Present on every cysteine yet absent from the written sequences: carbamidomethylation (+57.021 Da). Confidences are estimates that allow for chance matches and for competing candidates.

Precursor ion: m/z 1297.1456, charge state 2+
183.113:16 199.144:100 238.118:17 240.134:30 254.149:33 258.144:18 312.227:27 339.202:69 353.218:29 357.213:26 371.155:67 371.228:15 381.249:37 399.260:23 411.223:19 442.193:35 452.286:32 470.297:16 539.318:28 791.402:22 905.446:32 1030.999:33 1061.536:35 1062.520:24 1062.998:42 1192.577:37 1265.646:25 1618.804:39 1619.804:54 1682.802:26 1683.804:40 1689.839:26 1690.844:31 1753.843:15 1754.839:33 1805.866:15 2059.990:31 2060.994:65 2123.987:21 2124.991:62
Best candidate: VVISAPSADAPM(ox)FVMGVNHDKYTK (0.98)
Modifications: oxidation on M12
Error: +1.9 ppm
Matched intensity: 65%
From protein: Glyceraldehyde-3-phosphate dehydrogenase (Cthe_0137, A3DBP9)
Position in protein: 118-141
Species: Acetivibrio thermocellus
Order not shown by the fragments: P6-D9, P11-V14, G16-V17, H19-D20, Y22-K24
Peak identities: 411.223 (y3), 539.318 (y4), 791.402 (y6), 905.446 (y7), 1061.536 (y9), 1192.577 (y10), 1682.802 (y14), 1753.843 (y15), 2123.987 (y19), 199.144 (b2), 312.227 (b3), 399.260 (b4), 470.297 (b5), 1618.804 (y14-CH4SO), 1689.839 (y15-CH4SO), 2059.990 (y19-CH4SO), 381.249 (b4-H2O), 452.286 (b5-H2O), 371.155 (int PSAD), 371.228 (int VISA), 442.193 (int PSADA), 1619.804 (y14-CH4SO isotope), 1683.804 (y14 isotope), 1690.844 (y15-CH4SO isotope), 2060.994 (y19-CH4SO isotope)

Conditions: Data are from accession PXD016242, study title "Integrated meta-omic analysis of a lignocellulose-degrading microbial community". Sample details: organism: SEM1b microbial consortium (Ruminiclostridium thermocellum, Coprothermobacter proteolyticus, Methanothermobacter thermautotrophicus and others); material: cells from culture; medium: spruce cellulose medium; time: 13 h. The sample was digested using trypsin. MS2 spectra: HCD, acquired on Q Exactive.